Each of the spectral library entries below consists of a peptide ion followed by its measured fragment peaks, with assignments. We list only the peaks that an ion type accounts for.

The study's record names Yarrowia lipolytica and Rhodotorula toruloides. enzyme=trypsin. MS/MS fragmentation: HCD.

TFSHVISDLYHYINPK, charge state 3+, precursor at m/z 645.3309
[
110.070: 45 [H immonium]
120.079: 29 [F immonium]
129.101: 17 [y1-18]
136.074: 41 [Y immonium]
147.111: 18 [y1]
221.126: 61 [a2]
225.096: 18 [internal-SH]
244.163: 34 [y2]
249.121: 21 [b2]
324.164: 15 [internal-SHV]
358.206: 18 [y3]
386.208: 52 [y6^2]
467.737: 15 [y7^2]
471.289: 14 [y4]
473.210: 17 [b4]
524.279: 47 [y8^2]
533.610: 45 [y13^3]
562.622: 100 [y14^3]
572.276: 32 [b5]
611.641: 21 [y15^3]
625.307: 34 [y10^2]
634.351: 55 [y5]
639.320: 54 [parent-18^3]
650.815: 23 [b11^2]
681.850: 63 [y11^2]
731.386: 68 [y12^2]
732.351: 28 [b12^2]
771.408: 44 [y6]
788.888: 15 [b13^2]
799.913: 22 [y13^2]
843.428: 84 [y14^2]
845.909: 39 [b14^2]
887.413: 30 [b8]
934.472: 13 [y7]
1000.497: 27 [b9]
1163.574: 26 [b10]
1362.683: 14 [y11]
]
Reliability: very high